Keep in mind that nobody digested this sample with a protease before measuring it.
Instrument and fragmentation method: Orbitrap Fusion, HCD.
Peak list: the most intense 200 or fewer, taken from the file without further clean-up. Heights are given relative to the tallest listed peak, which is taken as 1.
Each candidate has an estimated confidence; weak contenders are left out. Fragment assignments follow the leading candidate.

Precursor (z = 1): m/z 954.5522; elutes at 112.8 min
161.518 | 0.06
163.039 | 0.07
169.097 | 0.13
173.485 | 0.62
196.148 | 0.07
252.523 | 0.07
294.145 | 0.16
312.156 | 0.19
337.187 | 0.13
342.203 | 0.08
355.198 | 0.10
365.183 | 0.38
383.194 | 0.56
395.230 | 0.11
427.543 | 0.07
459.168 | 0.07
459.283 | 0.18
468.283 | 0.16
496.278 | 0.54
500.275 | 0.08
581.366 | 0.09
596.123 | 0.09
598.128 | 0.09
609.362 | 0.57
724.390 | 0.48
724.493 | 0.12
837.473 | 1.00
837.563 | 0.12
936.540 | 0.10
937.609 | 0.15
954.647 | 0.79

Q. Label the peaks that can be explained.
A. y(4) = 459.283, b(3) = 312.156, b(4) = 383.194, b(5) = 496.278, b(6) = 609.362, b(7) = 724.390, b(8) = 837.473, b(4)-H2O = 365.183, a(4) = 355.198, a(5) = 468.283, a(6) = 581.366, precursor-H2O = 936.540, int(IID) = 342.203

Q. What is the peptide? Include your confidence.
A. (pyro)-QLSAIIDLV
Confidence: 99%